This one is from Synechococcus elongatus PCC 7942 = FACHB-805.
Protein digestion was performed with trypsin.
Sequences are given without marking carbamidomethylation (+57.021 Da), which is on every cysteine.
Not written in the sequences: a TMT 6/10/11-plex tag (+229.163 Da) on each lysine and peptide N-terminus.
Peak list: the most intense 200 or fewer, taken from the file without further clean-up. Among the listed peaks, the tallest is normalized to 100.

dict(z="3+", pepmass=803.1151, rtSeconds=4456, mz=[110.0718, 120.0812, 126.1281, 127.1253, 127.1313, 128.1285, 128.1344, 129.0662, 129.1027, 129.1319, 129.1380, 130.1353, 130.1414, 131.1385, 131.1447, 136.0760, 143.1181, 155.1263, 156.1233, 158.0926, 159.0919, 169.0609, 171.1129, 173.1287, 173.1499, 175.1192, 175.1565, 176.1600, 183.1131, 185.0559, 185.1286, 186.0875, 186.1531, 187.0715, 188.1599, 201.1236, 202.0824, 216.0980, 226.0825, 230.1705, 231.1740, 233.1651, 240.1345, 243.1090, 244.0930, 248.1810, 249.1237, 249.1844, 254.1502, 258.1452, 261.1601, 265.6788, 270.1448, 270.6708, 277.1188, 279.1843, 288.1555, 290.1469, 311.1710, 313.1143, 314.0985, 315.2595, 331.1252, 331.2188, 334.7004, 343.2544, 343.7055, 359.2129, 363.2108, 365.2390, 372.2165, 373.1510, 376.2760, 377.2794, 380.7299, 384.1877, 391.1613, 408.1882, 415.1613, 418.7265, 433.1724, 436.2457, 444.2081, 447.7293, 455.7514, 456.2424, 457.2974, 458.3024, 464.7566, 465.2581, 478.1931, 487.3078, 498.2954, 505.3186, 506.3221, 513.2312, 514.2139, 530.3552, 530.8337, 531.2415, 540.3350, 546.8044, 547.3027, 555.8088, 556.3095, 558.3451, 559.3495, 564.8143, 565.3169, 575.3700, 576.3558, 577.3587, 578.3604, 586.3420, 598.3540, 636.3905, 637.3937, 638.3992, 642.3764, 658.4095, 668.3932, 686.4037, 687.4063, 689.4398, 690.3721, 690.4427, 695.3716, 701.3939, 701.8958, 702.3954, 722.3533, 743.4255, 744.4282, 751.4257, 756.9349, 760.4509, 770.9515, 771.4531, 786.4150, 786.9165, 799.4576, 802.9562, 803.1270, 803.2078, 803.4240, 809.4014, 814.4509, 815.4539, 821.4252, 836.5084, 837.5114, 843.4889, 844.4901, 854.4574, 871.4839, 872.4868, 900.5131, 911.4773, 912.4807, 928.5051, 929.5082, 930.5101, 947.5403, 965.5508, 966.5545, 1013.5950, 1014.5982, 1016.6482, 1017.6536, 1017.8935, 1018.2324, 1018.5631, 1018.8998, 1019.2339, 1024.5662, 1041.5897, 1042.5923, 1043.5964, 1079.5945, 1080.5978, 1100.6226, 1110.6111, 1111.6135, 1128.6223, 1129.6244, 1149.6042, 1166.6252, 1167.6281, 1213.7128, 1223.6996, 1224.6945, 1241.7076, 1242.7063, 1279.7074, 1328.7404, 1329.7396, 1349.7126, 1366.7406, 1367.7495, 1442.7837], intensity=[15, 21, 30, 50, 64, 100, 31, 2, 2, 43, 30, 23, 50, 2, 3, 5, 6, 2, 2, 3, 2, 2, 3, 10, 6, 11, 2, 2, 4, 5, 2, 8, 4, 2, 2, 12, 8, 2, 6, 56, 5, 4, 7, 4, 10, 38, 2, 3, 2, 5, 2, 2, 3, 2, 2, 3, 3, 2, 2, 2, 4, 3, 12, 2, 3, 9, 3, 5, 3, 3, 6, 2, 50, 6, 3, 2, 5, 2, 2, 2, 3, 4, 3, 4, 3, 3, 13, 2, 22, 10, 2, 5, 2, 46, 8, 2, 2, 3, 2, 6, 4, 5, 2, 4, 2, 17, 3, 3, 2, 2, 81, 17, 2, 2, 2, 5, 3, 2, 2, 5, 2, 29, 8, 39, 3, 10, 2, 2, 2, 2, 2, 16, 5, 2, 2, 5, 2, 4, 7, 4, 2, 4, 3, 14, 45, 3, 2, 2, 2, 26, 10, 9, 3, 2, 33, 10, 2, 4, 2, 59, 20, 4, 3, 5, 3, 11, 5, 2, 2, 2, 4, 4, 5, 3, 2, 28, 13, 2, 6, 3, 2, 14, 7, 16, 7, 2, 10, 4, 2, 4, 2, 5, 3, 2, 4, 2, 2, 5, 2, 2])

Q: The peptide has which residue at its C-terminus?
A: Lysine, i.e. K.

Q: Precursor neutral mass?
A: First m/z − 1.00728, then × 3: 2406.323 Da.

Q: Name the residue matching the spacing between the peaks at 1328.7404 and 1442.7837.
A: The observed gap, 114.0433, agrees with the residue mass of asparagine (N), 114.0429.

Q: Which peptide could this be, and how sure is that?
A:
- LNTQGQGISLSNEFLAEK, probability 0.99

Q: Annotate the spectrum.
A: 120.08: imm F | 126.13: reporter | 127.13: reporter | 127.13: reporter | 128.13: reporter | 128.13: reporter | 129.13: reporter | 129.14: reporter | 130.14: reporter | 130.14: reporter | 131.14: reporter | 131.14: reporter | 143.12: int. GI-CO | 158.09: int. QG-CO | 171.11: int. GI | 173.13: int. IS-CO | 183.11: int. IS-H2O | 185.13: int. LA | 186.09: int. QG | 201.12: int. IS | 202.08: int. SN | 216.10: int. NT | 226.08: int. NE-H2O | 230.17: tag ion | 231.17: tag ion isotope | 233.17: int. FL-CO | 240.13: int. GIS-H2O | 243.11: int. GQG | 244.09: int. NE | 249.12: int. EF-CO | 258.15: int. GIS | 261.16: int. FL | 270.14: int. SLS-H2O | 277.12: int. EF | 288.16: int. SLS | 313.11: int. SNE-H2O | 315.26: a1 | 331.13: int. SNE | 343.25: b1 | 373.15: int. NEF-H2O | 376.28: y1 | 377.28: y1 isotope | 391.16: int. NEF | 444.21: int. LSNE | 457.30: b2 | 458.30: b2 isotope | 478.19: int. SNEF | 487.31: y2-H2O | 505.32: y2 | 506.32: y2 isotope | 530.36: a3 | 540.34: b3-H2O | 558.35: b3 | 559.35: b3 isotope | 576.36: y3 | 577.36: y3 isotope | 578.36: y3 2nd isotope | 658.41: a4 | 668.39: b4-H2O | 686.40: b4 | 687.41: b4 isotope | 689.44: y4 | 690.44: y4 isotope | 743.43: b5 | 744.43: b5 isotope | 836.51: y5 | 837.51: y5 isotope | 843.49: a6 | 844.49: a6 isotope | 854.46: b6-NH3 | 871.48: b6 | 872.49: b6 isotope | 900.51: a7 | 911.48: b7-NH3 | 912.48: b7-NH3 isotope | 928.51: b7 | 929.51: b7 isotope | 930.51: b7 2nd isotope | 947.54: y6-H2O | 965.55: y6 | 966.55: y6 isotope | 1013.60: a8 | 1014.60: a8 isotope | 1024.57: b8-NH3 | 1041.59: b8 | 1042.59: b8 isotope | 1043.60: b8 2nd isotope | 1079.59: y7 | 1080.60: y7 isotope | 1100.62: a9 | 1110.61: b9-H2O | 1111.61: b9-H2O isotope | 1128.62: b9 | 1129.62: b9 isotope | 1149.60: y8-NH3 | 1166.63: y8 | 1167.63: y8 isotope | 1213.71: a10 | 1223.70: b10-H2O | 1224.69: b10-H2O isotope | 1241.71: b10 | 1242.71: b10 isotope | 1279.71: y9 | 1328.74: b11 | 1329.74: b11 isotope | 1349.71: y10-NH3 | 1366.74: y10 | 1367.75: y10 isotope | 1442.78: b12

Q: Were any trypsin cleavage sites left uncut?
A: Missed cleavages: none.